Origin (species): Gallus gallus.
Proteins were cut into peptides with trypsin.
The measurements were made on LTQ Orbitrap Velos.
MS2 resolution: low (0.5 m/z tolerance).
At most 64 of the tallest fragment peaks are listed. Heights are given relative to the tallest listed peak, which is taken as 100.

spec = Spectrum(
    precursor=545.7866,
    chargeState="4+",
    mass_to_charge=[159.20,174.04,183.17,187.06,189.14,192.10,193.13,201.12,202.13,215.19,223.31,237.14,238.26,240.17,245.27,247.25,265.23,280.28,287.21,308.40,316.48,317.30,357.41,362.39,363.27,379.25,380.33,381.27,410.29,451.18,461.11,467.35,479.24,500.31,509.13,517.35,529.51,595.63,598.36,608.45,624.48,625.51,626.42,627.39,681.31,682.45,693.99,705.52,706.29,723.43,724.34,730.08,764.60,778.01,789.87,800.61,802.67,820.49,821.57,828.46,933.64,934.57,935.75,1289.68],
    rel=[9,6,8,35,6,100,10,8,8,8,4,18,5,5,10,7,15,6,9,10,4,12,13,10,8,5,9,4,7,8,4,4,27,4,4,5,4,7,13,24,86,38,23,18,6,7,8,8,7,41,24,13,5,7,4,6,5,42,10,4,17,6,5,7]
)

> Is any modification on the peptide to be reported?
Nope.

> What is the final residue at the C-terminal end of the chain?
Lysine, i.e. K.

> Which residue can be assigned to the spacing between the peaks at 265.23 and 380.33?
A gap of 115.10 fits aspartate (D), residue mass 115.03.

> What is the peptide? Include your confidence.
YTDVFPPIPMKPIYSFHK
Chance of being right: 0.99

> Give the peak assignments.
624.48 [y10^2]; 778.01 [y13^2]; 265.23 [b2]; 380.33 [b3]; 479.24 [b4]; 723.43 [b6]; 362.39 [b6^2]; 820.49 [b7]; 933.64 [b8]; 1289.68 [b11]; 693.99 [b12^2]; 500.31 [y4-18]; 247.25 [b2-18]; 608.45 [b5-18]; 237.14 [a2]; 598.36 [a5]; 724.34 [b6 M+1]; 821.57 [b7 M+1]; 934.57 [b8 M+1]